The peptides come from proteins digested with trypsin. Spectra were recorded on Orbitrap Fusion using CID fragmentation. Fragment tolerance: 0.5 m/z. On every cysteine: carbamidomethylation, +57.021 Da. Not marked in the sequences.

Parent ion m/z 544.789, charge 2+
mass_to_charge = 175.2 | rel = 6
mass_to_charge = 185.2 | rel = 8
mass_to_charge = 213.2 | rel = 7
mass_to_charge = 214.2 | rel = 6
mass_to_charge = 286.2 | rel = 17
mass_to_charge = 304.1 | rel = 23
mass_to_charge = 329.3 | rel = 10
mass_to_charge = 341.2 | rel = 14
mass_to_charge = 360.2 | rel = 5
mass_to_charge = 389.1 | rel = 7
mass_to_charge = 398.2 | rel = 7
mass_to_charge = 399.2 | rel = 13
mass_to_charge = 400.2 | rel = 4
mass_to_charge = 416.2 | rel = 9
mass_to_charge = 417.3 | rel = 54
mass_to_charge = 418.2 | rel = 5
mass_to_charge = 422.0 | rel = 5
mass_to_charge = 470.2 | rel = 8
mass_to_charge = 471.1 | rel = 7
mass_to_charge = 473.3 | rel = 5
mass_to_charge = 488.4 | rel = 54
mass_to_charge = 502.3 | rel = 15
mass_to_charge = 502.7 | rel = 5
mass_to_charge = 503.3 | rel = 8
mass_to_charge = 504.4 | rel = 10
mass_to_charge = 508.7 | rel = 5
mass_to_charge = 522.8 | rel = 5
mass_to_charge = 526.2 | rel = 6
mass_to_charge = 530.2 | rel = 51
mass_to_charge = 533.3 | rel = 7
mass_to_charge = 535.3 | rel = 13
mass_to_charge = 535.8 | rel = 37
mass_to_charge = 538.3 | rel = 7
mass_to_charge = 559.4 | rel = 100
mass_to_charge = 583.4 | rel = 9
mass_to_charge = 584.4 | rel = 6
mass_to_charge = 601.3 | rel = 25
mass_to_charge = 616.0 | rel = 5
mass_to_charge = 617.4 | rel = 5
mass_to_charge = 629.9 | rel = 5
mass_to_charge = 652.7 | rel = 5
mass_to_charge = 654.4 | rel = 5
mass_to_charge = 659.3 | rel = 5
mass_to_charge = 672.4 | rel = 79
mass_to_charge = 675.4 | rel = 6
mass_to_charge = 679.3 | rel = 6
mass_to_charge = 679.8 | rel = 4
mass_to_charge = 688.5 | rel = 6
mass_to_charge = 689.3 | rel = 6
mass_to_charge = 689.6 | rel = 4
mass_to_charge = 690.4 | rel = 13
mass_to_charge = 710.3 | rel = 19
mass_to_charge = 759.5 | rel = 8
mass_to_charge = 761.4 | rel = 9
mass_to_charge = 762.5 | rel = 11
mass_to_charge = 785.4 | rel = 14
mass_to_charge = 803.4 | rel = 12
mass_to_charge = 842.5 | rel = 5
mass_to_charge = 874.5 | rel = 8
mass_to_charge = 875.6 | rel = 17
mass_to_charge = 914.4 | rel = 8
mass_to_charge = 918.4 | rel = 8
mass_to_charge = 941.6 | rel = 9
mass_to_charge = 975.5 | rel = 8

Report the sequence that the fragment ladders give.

The neutral mass calculated from the precursor m/z 544.789 and charge 2+ is 1087.563 Da.

Starting from water plus a proton (19.018), the y series reads from the C-terminus:
y1 175.2: +156.2 = R
y2 304.1: +128.9 = E
y3 417.3: +113.2 = L/I
y4 488.4: +71.1 = A
y5 559.4: +71.0 = A
y6 672.4: +113.0 = L/I
y7 803.4: +131.0 = M
y8 918.4: +115.0 = D
y9 975.5: +57.1 = G
Last y ion to MH+: 113.1 = L/I

b series, read from the N-terminus, starting from a proton (1.007):
b(n) 286.2: +285.2 = possibly E + R, or V + W
b(n) 530.2: +244.0 = possibly D + E, or F + P, or L/I + M, or M(+15.99) + P
b(n) 601.3: +71.1 = A
b(n) 785.4: +184.1 = possibly A + L/I, or P + S
b(n) 914.4: +129.0 = E
Subtracting water and the last b ion from MH+: 156.2 = R

Result: LGDMLAAIER, 1087.570 Da (calculated). The steps do not tell L from I, so the letters chosen there are not shown by the ladders.

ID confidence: 0.99
Ions assigned:
- y(5), 559.4
- y(6), 672.4
- y(4), 488.4
- y(3), 417.3
- b(5), 530.2
- precursor-H2O 2+, 535.8
- b(6), 601.3
- y(2), 304.1
- b(3), 286.2
- a(5), 502.3
- b(8), 785.4
- b(4)-H2O or y(3)-H2O, 399.2
- y(7), 803.4
- b(6)-H2O, 583.4
- b(9), 914.4
- y(9), 975.5
- y(8), 918.4
- y(1), 175.2
- y(3) 13C, 418.2